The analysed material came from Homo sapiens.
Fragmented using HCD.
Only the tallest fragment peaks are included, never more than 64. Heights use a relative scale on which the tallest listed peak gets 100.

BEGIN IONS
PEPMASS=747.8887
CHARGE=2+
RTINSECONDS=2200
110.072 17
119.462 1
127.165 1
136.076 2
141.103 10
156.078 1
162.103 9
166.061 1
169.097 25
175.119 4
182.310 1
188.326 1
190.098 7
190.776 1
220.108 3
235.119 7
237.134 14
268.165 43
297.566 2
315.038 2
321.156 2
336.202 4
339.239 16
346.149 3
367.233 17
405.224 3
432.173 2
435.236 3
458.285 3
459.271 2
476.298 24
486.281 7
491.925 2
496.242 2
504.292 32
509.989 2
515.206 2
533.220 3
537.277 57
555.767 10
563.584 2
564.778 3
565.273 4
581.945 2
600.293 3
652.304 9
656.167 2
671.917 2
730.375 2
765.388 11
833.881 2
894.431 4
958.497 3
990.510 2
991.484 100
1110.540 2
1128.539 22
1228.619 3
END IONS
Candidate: PAVVHPELN(+0.98)GAAYR
Confidence: 99%
Modified residues: deamidation on N9
Elemental formula: C67H103N19O20
Monoisotopic mass: 1493.7627 Da
Neutral mass: 1493.763 Da
Annotation: {"y1": 175.119, "y5": 537.277, "y6": 652.304, "y7": 765.388, "y8": 894.431, "y9": 991.484, "y9^2+": 496.242, "y10": 1128.539, "y10^2+": 564.778, "b2": 169.097, "b3": 268.165, "b4": 367.233, "b5": 504.292, "b9": 958.497, "y2-17": 321.156, "y10-18": 1110.540, "y10-18^2+": 555.767, "b5-18": 486.281, "a2": 141.103, "a4": 339.239, "a5": 476.298, "internal HP": 235.119, "internal VH": 237.134, "internal VVH": 336.202, "immonium H": 110.072, "immonium Y": 136.076}